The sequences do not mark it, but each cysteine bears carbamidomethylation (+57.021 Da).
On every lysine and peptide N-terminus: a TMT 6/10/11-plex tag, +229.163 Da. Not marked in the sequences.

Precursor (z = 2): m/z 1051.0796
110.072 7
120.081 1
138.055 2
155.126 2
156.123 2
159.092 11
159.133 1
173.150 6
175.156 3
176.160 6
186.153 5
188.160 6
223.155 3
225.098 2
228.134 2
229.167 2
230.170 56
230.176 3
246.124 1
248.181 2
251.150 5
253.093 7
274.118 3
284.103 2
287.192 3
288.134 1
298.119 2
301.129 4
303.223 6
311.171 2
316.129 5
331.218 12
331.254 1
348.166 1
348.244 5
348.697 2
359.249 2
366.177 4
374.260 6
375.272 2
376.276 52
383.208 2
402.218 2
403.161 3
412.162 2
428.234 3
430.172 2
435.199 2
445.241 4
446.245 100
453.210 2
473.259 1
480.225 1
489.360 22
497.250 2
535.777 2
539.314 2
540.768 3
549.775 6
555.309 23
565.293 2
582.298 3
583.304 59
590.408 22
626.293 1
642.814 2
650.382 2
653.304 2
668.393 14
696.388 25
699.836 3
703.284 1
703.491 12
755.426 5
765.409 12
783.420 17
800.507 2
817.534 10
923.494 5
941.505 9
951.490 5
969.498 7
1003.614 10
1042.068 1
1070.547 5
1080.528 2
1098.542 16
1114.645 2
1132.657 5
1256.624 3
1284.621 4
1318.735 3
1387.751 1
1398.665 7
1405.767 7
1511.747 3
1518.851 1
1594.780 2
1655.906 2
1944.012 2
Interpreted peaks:
376.28	y1 +K
489.36	y2 +I
590.41	y3 +T
703.49	y4 +L
817.53	y5 +N
1003.61	y6 +W
1132.66	y7 +E
1318.74	y8 +W
1405.77	y9 +S
1518.85	y10 +L
1655.91	y11 +H
331.22	b1 +T
446.25	b2 +D
583.30	b3 +H
696.39	b4 +L
783.42	b5 +S
969.50	b6 +W
1098.54	b7 +E
549.78	b7++
1284.62	b8 +W
642.81	b8++
1398.67	b9 +N
699.84	b9++
1511.75	b10 +L
359.25	y1-NH3
800.51	y5-NH3
1114.65	y7-H2O
1387.75	y9-H2O
428.23	b2-H2O
565.29	b3-H2O
765.41	b5-H2O
951.49	b6-H2O
1080.53	b7-H2O
540.77	b7-H2O++
1594.78	b11-H2O
303.22	a1
555.31	a3
668.39	a4
755.43	a5
941.51	a6
1070.55	a7
1256.62	a8
1042.07	parent-H2O++
223.16	internal HL-CO
225.10	internal DH-CO
228.13	internal NL
246.12	internal SW-CO
251.15	internal HL
253.09	internal DH
274.12	internal SW
288.13	internal WE-CO
298.12	internal WE-H2O
301.13	internal WN
316.13	internal WE
366.18	internal DHL
403.16	internal SWE
412.16	internal EWN-H2O
430.17	internal EWN
453.21	internal DHLS
110.07	immonium H
159.09	immonium W
230.17	intact tag
Putative peptide: TDHLSWEWNLTIK
Probability: 99%
Alternative assignments: none
Formula: C92[13C]8H151N21[15N]2O26 | Bonds covered: 12 of 12 | Protein's organism: Homo sapiens | Observed mass: 2100.145 Da | Residues the ladder does not order: none

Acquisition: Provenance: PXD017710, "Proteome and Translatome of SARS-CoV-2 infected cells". Taxon: Homo sapiens. Experimental condition: run type: fraction series; material: cells; fraction: 7. Digestion: trypsin. Fragment spectra were generated by HCD and measured on Q Exactive HF.